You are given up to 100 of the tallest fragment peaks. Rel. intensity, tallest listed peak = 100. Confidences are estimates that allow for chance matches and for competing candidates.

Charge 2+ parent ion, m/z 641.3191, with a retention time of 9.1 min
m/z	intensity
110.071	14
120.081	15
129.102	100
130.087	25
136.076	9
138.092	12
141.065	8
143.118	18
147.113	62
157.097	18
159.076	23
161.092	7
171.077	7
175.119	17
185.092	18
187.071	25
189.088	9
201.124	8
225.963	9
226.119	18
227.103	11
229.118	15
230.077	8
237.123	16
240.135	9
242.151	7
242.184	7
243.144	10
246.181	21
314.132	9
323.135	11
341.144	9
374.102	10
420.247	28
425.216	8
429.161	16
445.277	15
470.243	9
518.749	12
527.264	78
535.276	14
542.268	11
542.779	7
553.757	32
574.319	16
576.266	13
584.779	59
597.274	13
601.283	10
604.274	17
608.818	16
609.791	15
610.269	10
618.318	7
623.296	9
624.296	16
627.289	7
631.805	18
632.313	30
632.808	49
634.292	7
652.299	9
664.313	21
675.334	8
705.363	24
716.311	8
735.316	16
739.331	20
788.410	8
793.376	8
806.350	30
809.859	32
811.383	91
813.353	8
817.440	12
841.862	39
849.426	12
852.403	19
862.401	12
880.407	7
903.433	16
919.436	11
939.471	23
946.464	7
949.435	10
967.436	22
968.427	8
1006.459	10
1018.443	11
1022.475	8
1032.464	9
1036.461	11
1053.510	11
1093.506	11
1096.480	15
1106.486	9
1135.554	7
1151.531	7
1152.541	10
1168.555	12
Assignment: LN[+0.9840]NKFEDSSVK, near certain
Modifications: deamidation on N2
Molecular formula: C55H88N14O21
Calculated monoisotopic mass: 1280.6248 Da
Matched intensity: 45%
Bond coverage: 10 of 10
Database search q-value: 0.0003
Observed mass: 1280.624 Da
Residues whose order the peaks leave open: none
Interpreted peaks:
120.081	F immonium
129.102	y_1-18
130.087	y_1-17
147.113	y_1
201.124	a_2
229.118	b_2
246.181	y_2
420.247	y_4
470.243	y_8(2+)
518.749	y_9-17(2+)
527.264	y_9(2+)
535.276	y_5
576.266	y_10-17(2+)
584.779	y_10(2+)
618.318	b_5
632.313	precursor-18(2+)
632.808	precursor-17(2+)
664.313	y_6
793.376	y_7-18
811.383	y_7
862.401	b_7
939.471	y_8
949.435	b_8
1018.443	b_9-18
1036.461	b_9
1053.510	y_9
1151.531	y_10-17
1152.541	y_10-17 13C
1168.555	y_10

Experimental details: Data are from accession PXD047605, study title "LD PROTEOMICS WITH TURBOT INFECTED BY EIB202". Taxon: Scophthalmus maximus. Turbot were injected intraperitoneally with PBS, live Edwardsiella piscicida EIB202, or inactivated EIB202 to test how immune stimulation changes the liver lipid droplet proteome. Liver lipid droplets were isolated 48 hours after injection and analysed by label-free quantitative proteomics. The sample: material: liver lipid droplets; time: 48 hours post-injection; treatment: PBS injection (control). Enzyme used for proteolysis: trypsin. Peptides were fragmented with HCD and the spectra were recorded on Q Exactive HF.